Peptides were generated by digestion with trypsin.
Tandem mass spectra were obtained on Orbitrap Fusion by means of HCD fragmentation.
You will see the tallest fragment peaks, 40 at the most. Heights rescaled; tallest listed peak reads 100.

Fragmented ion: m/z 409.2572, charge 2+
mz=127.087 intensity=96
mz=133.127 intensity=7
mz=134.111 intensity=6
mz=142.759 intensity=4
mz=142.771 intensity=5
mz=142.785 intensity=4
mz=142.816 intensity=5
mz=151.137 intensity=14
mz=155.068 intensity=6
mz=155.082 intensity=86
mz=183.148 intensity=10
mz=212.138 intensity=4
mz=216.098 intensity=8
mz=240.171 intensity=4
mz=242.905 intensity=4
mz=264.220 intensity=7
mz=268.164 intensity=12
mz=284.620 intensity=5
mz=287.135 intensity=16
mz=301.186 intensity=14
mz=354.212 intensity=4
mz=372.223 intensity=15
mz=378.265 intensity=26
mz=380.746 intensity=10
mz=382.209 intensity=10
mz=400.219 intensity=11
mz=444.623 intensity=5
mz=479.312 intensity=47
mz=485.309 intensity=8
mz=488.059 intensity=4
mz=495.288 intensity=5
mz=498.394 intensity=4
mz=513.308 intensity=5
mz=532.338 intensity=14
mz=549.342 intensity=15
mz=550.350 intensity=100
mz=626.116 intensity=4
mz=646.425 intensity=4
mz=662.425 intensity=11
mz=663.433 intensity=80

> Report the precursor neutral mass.
Take the m/z, subtract 1.00728, multiply what remains by 2, and you get 816.500 Da.

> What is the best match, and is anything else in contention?
GPLATGGIK[Label:2H(4)], probability 0.99

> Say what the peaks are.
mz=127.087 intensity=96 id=a2
mz=133.127 intensity=7 id=y1-H2O
mz=134.111 intensity=6 id=y1-NH3
mz=142.759 intensity=4 id=?
mz=142.771 intensity=5 id=?
mz=142.785 intensity=4 id=?
mz=142.816 intensity=5 id=?
mz=151.137 intensity=14 id=y1
mz=155.068 intensity=6 id=?
mz=155.082 intensity=86 id=b2
mz=183.148 intensity=10 id=?
mz=212.138 intensity=4 id=?
mz=216.098 intensity=8 id=int TGG
mz=240.171 intensity=4 id=a3
mz=242.905 intensity=4 id=?
mz=264.220 intensity=7 id=y2
mz=268.164 intensity=12 id=b3
mz=284.620 intensity=5 id=?
mz=287.135 intensity=16 id=int ATGG
mz=301.186 intensity=14 id=?
mz=354.212 intensity=4 id=?
mz=372.223 intensity=15 id=?
mz=378.265 intensity=26 id=y4
mz=380.746 intensity=10 id=y8²⁺
mz=382.209 intensity=10 id=?
mz=400.219 intensity=11 id=?
mz=444.623 intensity=5 id=?
mz=479.312 intensity=47 id=y5
mz=485.309 intensity=8 id=?
mz=488.059 intensity=4 id=?
mz=495.288 intensity=5 id=?
mz=498.394 intensity=4 id=?
mz=513.308 intensity=5 id=?
mz=532.338 intensity=14 id=y6-H2O
mz=549.342 intensity=15 id=?
mz=550.350 intensity=100 id=y6
mz=626.116 intensity=4 id=?
mz=646.425 intensity=4 id=?
mz=662.425 intensity=11 id=?
mz=663.433 intensity=80 id=y7

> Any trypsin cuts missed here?
None present.

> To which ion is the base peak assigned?
The peak at m/z 550.350 belongs to y6, i.e. the last 6 residues (ATGGIK), charge 1+.